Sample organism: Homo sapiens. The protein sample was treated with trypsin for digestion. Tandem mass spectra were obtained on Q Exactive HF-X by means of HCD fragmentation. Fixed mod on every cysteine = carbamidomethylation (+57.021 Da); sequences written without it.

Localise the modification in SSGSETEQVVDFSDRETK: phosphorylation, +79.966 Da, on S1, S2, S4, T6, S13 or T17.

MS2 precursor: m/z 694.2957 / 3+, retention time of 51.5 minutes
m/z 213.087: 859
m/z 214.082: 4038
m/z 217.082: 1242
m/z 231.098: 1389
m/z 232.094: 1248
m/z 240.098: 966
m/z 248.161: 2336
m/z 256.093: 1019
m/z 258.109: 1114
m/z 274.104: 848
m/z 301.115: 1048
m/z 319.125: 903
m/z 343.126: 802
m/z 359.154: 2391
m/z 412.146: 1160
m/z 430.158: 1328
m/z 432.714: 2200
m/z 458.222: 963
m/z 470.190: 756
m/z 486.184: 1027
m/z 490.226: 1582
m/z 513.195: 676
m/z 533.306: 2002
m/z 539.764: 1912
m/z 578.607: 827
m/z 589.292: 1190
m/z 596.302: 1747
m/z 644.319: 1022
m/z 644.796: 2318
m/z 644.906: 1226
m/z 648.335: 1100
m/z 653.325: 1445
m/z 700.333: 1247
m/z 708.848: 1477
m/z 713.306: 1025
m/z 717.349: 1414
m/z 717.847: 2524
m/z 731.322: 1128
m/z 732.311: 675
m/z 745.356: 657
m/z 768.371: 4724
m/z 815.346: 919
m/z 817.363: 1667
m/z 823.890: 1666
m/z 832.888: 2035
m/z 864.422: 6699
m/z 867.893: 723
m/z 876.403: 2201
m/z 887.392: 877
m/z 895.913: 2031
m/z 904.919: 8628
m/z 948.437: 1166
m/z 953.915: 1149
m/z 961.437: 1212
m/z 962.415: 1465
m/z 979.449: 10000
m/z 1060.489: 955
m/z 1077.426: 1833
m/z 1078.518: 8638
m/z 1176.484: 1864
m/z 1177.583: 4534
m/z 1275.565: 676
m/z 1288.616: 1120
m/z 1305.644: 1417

Looking at y2 at 248.161, y4 at 533.306 and y5 at 648.335, the match is with S13, not with T17. With the modification on S13 there is a fit to y8 at 1077.426, y9 at 1176.484 and y10 at 1275.565; with it on T6 there is not. S13 fits y13++ at 817.363, y8 at 1077.426 and y9 at 1176.484; the alternative, S4, fails to. The location is S13: SSGSETEQVVDFS[+79.9663]DRETK.

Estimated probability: 99%
Marked peaks:
m/z 248.161: y2
m/z 533.306: y4
m/z 648.335: y5
m/z 1077.426: y8
m/z 1176.484: y9
m/z 1275.565: y10
m/z 817.363: y13++
m/z 953.915: y16++
m/z 232.094: b3
m/z 319.125: b4
m/z 717.349: y6-H3PO4
m/z 864.422: y7-H3PO4
m/z 432.714: y7-H3PO4++
m/z 979.449: y8-H3PO4
m/z 490.226: y8-H3PO4++
m/z 1078.518: y9-H3PO4
m/z 539.764: y9-H3PO4++
m/z 1177.583: y10-H3PO4
m/z 589.292: y10-H3PO4++
m/z 1305.644: y11-H3PO4
m/z 653.325: y11-H3PO4++
m/z 717.847: y12-H3PO4++
m/z 768.371: y13-H3PO4++
m/z 832.888: y14-H3PO4++
m/z 876.403: y15-H3PO4++
m/z 904.919: y16-H3PO4++
m/z 948.437: y17-H3PO4++
m/z 214.082: b3-H2O
m/z 301.115: b4-H2O
m/z 430.158: b5-H2O
m/z 213.087: ET-H2O internal
m/z 217.082: SE internal
m/z 231.098: ET internal
m/z 240.098: EQ-H2O internal
m/z 256.093: GSE-H2O internal
m/z 258.109: EQ internal
m/z 274.104: GSE internal